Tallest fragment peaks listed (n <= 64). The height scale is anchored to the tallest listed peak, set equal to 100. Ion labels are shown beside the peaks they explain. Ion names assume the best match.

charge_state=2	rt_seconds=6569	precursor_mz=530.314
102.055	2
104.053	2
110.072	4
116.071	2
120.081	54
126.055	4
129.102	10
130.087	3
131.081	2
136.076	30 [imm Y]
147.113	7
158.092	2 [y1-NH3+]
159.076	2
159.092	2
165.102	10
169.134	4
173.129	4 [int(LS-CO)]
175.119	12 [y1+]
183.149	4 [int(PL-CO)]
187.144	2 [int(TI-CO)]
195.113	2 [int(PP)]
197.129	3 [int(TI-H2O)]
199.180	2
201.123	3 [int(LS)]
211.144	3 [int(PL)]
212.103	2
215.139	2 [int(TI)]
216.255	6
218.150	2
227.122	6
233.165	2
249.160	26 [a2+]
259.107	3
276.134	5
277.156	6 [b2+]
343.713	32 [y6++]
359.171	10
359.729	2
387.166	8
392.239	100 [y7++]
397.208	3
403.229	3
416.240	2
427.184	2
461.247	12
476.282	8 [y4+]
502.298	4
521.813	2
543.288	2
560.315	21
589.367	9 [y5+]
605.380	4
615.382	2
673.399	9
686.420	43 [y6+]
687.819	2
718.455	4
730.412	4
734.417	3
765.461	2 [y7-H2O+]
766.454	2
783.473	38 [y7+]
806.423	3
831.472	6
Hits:
1. LYPPLSTIR	firm, 99%
Mods: none | Calculated monoisotopic mass: 1058.6124 Da | Matched intensity: 57% | Protein match: NADP-dependent malic enzyme, mitochondrial (ME3, Q16798) | Location: 534-542 | Order not shown by the fragments: L1-Y2, S6-I8

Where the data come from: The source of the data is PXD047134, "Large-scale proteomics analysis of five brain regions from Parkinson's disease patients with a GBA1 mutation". The specimen is from Homo sapiens. Experimental condition: material: brain tissue; clinical group: idiopathic Parkinson's disease. The proteins underwent trypsin digestion. Mass spectrometer Q Exactive HF, fragmentation HCD.